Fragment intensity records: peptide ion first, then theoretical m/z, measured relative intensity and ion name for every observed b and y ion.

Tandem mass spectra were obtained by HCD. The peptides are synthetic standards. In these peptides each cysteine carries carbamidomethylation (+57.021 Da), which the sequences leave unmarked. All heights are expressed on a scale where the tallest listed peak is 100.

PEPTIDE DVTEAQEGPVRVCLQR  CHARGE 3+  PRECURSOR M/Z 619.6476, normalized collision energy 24
215.10	17	b2
316.15	6	b3
445.19	3	b4
514.30	6	y8²⁺
542.81	18	y9²⁺
607.33	15	y10²⁺
671.36	26	y11²⁺
706.88	52	y12²⁺
771.40	32	y13²⁺
773.33	1	b7
821.92	100	y14²⁺

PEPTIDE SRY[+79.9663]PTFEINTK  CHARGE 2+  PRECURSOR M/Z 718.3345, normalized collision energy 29
147.11	29	y1
244.14	8	b2
248.16	57	y2
362.20	60	y3
475.29	41	y4
481.19	20	b7²⁺
487.17	18	b3
537.74	11	b8²⁺
594.76	8	b9²⁺
604.33	10	y5
645.28	15	b10²⁺
685.27	10	b5
751.40	3	y6
832.34	18	b6
852.45	2	y7
949.50	13	y8
961.38	100	b7
1074.47	69	b8
1188.51	56	b9
1192.53	6	y9
1289.56	7	b10

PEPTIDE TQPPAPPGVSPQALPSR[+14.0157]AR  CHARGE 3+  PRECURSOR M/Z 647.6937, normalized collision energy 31
175.12	3	y1
230.11	29	b2
600.36	3	y5
675.39	20	y13²⁺
723.91	57	y14²⁺
759.43	17	y15²⁺
807.96	49	y16²⁺
856.48	100	y17²⁺